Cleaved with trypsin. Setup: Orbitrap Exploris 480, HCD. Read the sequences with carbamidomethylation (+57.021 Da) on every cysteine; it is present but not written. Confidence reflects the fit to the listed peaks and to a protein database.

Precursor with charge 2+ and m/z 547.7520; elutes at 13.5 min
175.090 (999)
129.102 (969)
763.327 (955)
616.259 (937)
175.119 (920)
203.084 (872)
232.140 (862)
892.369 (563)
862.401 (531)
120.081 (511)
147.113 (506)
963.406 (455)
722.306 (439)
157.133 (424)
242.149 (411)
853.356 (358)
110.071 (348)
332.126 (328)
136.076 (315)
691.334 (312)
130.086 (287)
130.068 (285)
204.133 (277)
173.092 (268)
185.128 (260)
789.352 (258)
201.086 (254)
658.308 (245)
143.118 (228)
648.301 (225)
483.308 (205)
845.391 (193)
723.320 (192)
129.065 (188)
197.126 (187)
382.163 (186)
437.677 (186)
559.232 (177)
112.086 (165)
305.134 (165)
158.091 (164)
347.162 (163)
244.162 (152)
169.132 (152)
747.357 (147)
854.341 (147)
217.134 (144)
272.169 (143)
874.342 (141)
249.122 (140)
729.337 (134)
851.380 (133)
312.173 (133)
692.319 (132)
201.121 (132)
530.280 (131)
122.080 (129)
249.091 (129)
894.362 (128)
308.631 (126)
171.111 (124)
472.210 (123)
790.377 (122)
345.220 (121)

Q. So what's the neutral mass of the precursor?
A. The value is 1093.489 Da, the product of (m/z − 1.00728) and 2.

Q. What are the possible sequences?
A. AGLMDM[Oxidation]QQGK
Confidence: high, 98%

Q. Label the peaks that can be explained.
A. y1 147.113; y2 204.133; y6 722.306; y7 853.356; b2 129.065; b3 242.149; b7 763.327; y1-H2O 129.102; y1-NH3 130.086; y7-CH4SO 789.352; b8-NH3 874.342
Another precursor seems to contribute: MAEFGSCHR (2+, m/z 547.73): y1 175.119; b2 203.084; b3 332.126; y3 472.210; y5 616.259; y7 892.369; y8 963.406